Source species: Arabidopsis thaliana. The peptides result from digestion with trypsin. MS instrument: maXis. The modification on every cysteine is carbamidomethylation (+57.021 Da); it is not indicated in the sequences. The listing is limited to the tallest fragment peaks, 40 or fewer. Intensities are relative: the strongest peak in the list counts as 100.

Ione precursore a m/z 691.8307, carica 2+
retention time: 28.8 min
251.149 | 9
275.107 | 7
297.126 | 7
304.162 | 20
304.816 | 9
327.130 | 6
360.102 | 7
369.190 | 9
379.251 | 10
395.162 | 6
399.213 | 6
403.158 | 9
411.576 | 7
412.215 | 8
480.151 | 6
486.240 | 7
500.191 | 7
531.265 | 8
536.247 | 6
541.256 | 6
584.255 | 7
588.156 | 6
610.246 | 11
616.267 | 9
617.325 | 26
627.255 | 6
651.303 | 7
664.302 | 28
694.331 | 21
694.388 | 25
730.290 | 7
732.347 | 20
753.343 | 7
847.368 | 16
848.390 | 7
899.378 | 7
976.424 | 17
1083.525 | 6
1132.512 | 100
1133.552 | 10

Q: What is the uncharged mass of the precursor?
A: Result 1381.647 Da; calc: (m/z − 1.00728) × 2.

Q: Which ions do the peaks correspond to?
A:
1132.512: y10
617.325: y5
304.162: y2
732.347: y6
976.424: y8
847.368: y7
251.149: b2
360.102: internal EDD
486.240: y4-H2O
651.303: b6

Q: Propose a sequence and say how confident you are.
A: {"LHGVEDDIAEER": "99%"}

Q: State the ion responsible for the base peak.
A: The signal at m/z 1132.512 corresponds to y10, namely the last 10 residues (GVEDDIAEER), charge 1+.